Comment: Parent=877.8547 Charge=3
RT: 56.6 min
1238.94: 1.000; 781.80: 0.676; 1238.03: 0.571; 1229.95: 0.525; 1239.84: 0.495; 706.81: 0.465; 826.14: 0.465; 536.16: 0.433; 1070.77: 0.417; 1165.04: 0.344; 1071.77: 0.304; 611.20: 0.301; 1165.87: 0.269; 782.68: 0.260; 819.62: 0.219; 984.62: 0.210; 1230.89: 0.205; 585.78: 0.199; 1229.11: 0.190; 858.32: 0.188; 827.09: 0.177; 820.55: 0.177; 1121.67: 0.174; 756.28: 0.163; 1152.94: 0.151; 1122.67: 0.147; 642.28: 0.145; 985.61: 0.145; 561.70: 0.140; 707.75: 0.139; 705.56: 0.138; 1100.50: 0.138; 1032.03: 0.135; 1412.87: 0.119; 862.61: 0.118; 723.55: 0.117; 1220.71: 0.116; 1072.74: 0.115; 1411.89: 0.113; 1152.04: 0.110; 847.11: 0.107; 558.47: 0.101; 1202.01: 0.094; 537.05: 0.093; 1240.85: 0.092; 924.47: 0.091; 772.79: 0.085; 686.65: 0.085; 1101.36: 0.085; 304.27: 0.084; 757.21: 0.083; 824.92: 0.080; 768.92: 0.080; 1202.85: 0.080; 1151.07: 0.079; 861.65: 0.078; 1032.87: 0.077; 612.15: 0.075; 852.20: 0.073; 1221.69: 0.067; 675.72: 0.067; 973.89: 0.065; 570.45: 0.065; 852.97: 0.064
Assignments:
y2 304.27
b6²⁺ 536.16
y7²⁺ 561.70
y4 570.45
b7²⁺ 585.78
y8²⁺ 611.20
b8²⁺ 642.28
y9²⁺ 675.72
b2 686.65
b9²⁺ 706.81
b10²⁺ 756.28
y11²⁺ 781.80
b11²⁺ 824.92
y14²⁺ 924.47
y15²⁺ 973.89
y6 984.62
y6+i 985.61
b13²⁺ 1032.03
b6 1070.77
b6+i 1071.77
b14²⁺ 1100.50
y7 1121.67
y7+i 1122.67
b15²⁺ 1165.04
y8 1220.71
y8+i 1221.69
b16²⁺ 1229.11
b9 1411.89
b9+i 1412.87
Match: [+229.1629]-VK[+229.1629]VLGDVIEVHGK[+229.1629]HEER
How sure: very strong
Lower-ranked matches: none in contention
Modifications: a TMT 6/10/11-plex tag on the N-terminus, a TMT 6/10/11-plex tag on K2 and a TMT 6/10/11-plex tag on K13
Formula: C109[13C]12H202N29[15N]3O32
Cleavages seen: 12 of 16
Residues whose order the peaks leave open: V1-K2, L4-D6, G12-K13

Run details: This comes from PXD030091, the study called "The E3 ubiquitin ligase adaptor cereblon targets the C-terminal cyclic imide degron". Species in the dataset: Homo sapiens and Bos taurus. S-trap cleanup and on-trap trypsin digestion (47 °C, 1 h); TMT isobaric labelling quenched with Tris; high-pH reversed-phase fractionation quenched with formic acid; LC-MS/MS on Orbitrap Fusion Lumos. Experimental condition: material: eye lens; extract: tryptic peptides, high-pH reversed-phase fraction; fraction: 4. Cleaved with trypsin. The measurements used Orbitrap Fusion Lumos as the mass spectrometer and CID for fragmentation. MS2 resolution: low (0.5 m/z tolerance).